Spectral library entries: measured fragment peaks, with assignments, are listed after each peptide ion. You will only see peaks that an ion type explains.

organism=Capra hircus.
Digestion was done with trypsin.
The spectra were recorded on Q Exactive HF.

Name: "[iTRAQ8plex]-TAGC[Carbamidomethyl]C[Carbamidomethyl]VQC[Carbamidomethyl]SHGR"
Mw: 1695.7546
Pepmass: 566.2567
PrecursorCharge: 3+
masses: [101.071,110.071,133.043,175.119,185.105,197.104,225.100,232.141,364.154,406.258,456.233,459.287,477.292,534.316,599.246,616.266,666.350,694.348,727.295,744.319,826.382,843.395,854.375,1003.416]
heights: [174,305,999,183,88,96,102,296,75,250,411,121,377,493,80,431,149,196,330,504,160,148,163,102]
annotation: ["imm. Q","imm. H","imm. C(cam)","y1","y3++","internal-SH-CO","internal-SH","y2","y6-NH3++","b1","y4","b2-H2O","b2","b3","y5-NH3","y5","a4","b4","y6-NH3","y6","a5","y7","b5","y8"]
Chance of being right: 99%

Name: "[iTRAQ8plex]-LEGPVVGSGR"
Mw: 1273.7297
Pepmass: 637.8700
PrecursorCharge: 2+
masses: [112.087,155.081,158.092,175.119,254.150,359.167,376.194,418.292,458.238,475.259,547.336,604.358,671.383,728.405,772.487,800.475,839.438,857.447]
heights: [180,116,207,497,118,118,232,438,134,192,196,227,243,999,121,150,178,715]
annotation: ["imm. R-NH3","internal-GP","y1-NH3","y1","internal-GPV","y4-NH3","y4","b1","y5-NH3","y5","b2","b3","y7","y8","a5","b5","y9-H2O","y9"]
Chance of being right: 99%

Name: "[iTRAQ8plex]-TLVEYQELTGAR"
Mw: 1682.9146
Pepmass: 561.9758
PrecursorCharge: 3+
masses: [101.071,102.055,136.076,158.093,175.119,303.178,305.209,404.227,406.257,517.308,519.344,618.409,646.347,747.451,757.387,774.412]
heights: [208,352,999,119,312,105,220,195,318,212,463,272,273,279,123,129]
annotation: ["imm. Q","imm. E","imm. Y","y1-NH3","y1","y3","cleaved tag","y4","b1","y5","b2","b3","y6","b4","y7-NH3","y7"]
Chance of being right: 99%

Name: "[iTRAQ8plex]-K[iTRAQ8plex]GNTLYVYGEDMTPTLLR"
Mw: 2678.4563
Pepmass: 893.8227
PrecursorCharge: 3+
masses: [136.076,175.119,305.211,369.255,454.792,465.240,496.308,505.312,561.856,582.358,599.386,643.384,831.473,1132.569,1295.626]
heights: [383,338,220,210,274,999,223,643,685,212,230,605,227,270,323]
annotation: ["imm. Y","y1","cleaved tag","b1++","b3++","y8-NH3++","b4-H2O++","b4++","b5++","y5-NH3","y5","b6++","y7","y10","y11"]
Chance of being right: 99%